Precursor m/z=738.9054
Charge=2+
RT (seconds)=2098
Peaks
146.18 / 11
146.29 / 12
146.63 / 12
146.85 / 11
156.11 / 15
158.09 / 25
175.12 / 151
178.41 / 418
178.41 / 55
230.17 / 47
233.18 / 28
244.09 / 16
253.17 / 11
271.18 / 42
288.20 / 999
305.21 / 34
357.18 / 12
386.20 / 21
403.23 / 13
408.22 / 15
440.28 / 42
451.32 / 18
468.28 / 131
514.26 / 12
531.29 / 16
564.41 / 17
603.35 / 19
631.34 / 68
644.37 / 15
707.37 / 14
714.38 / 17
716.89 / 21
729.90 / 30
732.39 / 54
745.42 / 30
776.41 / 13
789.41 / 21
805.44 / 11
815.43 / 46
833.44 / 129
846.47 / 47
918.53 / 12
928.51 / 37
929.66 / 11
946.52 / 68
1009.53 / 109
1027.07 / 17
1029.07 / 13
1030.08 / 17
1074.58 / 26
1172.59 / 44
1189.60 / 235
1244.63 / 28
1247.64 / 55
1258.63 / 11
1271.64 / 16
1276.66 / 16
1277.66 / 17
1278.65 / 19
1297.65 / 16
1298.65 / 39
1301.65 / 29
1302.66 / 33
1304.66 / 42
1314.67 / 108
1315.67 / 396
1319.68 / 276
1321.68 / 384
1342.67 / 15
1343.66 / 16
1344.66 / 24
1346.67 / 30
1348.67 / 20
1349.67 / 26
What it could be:
1. [TMTpro]-YYTTIQDLR, almost certain, 99%
Modifications: a TMTpro tag on the N-terminus
Theoretical neutral mass: 1475.7945 Da
Mass error: +1.2 ppm
Matched intensity: 50%
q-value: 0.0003
Protein match: Keratin, type I cytoskeletal 19 (KRT19, P08727)
Measured neutral mass: 1475.796 Da
Residues whose order the peaks leave open: none
Ions assigned:
m/z 158.09: y1-17
m/z 175.12: y1
m/z 244.09: internal QD
m/z 271.18: y2-17
m/z 288.20: y2
m/z 305.21: tag ion
m/z 357.18: internal IQD
m/z 386.20: y3-17
m/z 403.23: y3
m/z 440.28: a1
m/z 468.28: b1
m/z 514.26: y4-17
m/z 531.29: y4
m/z 603.35: a2
m/z 631.34: b2
m/z 644.37: y5
m/z 714.38: b3-18
m/z 729.90: precursor-18^2+
m/z 732.39: b3
m/z 745.42: y6
m/z 805.44: a4
m/z 815.43: b4-18
m/z 833.44: b4
m/z 846.47: y7
m/z 918.53: a5
m/z 928.51: b5-18
m/z 946.52: b5
m/z 1009.53: y8
m/z 1074.58: b6
m/z 1189.60: b7

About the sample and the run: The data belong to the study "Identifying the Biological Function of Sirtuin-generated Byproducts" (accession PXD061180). Material from Homo sapiens was analysed. Conditions of this sample: strain: HCT116; material: cell lysate; extract: soluble fraction after 48-58 °C heat gradient; multiplexed treatments: water control, O-acetyl-ADP-ribose, ADP-ribose, nicotinamide, NAD, AMP (1 mM each). Proteins were digested with trypsin. The instrument was Orbitrap Fusion Lumos, and the fragmentation method was HCD.